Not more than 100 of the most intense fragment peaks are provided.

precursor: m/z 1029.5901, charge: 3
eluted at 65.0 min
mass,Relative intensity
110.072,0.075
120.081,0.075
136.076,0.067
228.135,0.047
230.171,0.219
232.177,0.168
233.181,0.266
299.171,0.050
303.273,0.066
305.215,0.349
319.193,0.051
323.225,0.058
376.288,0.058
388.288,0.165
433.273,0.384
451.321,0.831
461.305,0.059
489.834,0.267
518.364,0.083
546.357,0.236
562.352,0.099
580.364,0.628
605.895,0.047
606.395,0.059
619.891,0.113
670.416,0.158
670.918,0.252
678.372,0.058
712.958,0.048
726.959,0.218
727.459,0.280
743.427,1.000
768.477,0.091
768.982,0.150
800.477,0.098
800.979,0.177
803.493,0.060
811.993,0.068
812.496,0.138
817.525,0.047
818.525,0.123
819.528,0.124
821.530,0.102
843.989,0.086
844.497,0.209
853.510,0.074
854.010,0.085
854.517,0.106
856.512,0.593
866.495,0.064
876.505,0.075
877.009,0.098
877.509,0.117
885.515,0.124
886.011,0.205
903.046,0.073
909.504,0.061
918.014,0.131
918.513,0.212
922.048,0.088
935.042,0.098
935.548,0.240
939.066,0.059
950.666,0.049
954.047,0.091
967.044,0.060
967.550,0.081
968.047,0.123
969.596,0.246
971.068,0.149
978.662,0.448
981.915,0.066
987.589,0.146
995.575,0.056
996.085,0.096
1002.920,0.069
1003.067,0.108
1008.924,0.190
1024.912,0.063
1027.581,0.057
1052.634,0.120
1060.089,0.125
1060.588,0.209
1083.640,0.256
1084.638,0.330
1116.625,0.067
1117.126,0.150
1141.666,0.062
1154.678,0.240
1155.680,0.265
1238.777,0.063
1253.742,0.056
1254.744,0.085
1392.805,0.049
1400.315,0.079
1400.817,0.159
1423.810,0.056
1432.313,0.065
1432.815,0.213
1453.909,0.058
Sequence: (tmtpro)-QIK(tmtpro)PYTLM(ox)SM(ox)VANLLYEK(tmtpro), 99%
Mods: a TMTpro tag on the N-terminus, a TMTpro tag on K3, oxidation on M8, oxidation on M10 and a TMTpro tag on K18
Molecular formula: C122[13C]21H235N25[15N]6O38S2
Calculated monoisotopic mass: 3085.7377 Da
Precursor error: +3.5 ppm
Matched intensity: 55%
Bonds covered: 16 of 17
From protein: Proteasome subunit beta type-3 (PSMB3, P49720)
Neutral mass: 3085.748 Da
Stretches of unproven order: P4-Y5
Peak labels: y3 at 743.427; y1 at 451.321; y2 at 580.364; y4 at 856.512; b3 at 978.662; b1 at 433.273; whole tag at 305.215; y6 isotope at 1084.638; b7(2+) isotope at 727.459; b3(2+) at 489.834; y7 isotope at 1155.680; y6 at 1083.640; b6(2+) isotope at 670.918; y5 at 969.596; y7 at 1154.678; b2 at 546.357; b7(2+) at 726.959; b8(2+) isotope at 800.979; b6(2+) at 670.416; b11(2+) 2nd isotope at 968.047; b5(2+) at 619.891; y2-H2O at 562.352; b8(2+) at 800.477; b9(2+) at 843.989; y8 isotope at 1254.744; a2 at 518.364; b11(2+) isotope at 967.550; Y immonium at 136.076; b5 at 1238.777; b11(2+) at 967.044; y8 at 1253.742; y10-CH4SO at 1423.810; int. ANL at 299.171; a3 at 950.666; int. NL at 228.135

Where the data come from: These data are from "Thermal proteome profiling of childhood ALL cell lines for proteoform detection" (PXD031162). The origin of the sample is Homo sapiens. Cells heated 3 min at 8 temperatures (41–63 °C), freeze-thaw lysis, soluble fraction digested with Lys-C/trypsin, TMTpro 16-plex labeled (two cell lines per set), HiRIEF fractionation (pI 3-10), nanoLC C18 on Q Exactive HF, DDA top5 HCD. Conditions of this sample: material: cells; health: childhood B cell precursor acute lymphoblastic leukemia; extract: soluble protein after heat treatment; fraction: 55. The proteins underwent trypsin digestion. Setup: Q Exactive HF, HCD.